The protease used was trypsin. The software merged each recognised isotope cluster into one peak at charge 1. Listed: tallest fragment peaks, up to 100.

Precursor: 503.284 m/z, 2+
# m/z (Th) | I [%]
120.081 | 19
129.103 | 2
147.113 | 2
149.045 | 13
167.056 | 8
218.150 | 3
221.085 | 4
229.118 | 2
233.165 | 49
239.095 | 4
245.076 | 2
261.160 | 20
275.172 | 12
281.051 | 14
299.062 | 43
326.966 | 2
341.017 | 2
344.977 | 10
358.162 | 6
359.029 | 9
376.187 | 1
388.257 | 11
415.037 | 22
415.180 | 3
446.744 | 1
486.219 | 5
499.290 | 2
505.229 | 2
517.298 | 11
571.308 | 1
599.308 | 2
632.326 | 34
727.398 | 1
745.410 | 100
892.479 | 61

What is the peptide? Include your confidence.
IFIDELGAK (99%)

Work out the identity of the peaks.
120.081 -> F immonium, 129.103 -> y1-18, 147.113 -> y1, 218.150 -> y2, 229.118 -> internal ID, 233.165 -> a2, 245.076 -> internal DE, 261.160 -> b2, 275.172 -> y3, 358.162 -> internal IDE, 376.187 -> internal FID, 388.257 -> y4, 415.180 -> internal DELG, 446.744 -> y8^2+, 499.290 -> y5-18, 505.229 -> internal FIDE, 517.298 -> y5, 632.326 -> y6, 727.398 -> y7-18, 745.410 -> y7, 892.479 -> y8

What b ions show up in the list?
b2.

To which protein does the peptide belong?
phosphoglucomutase (alpha-D-glucose-1,6-bisphosphate-dependent) (LOC113503659, A0A7E5WL71, Trichoplusia ni), residues 235 to 243.

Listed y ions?
y1, y2, y3, y4, y5, y6, y7 and y8.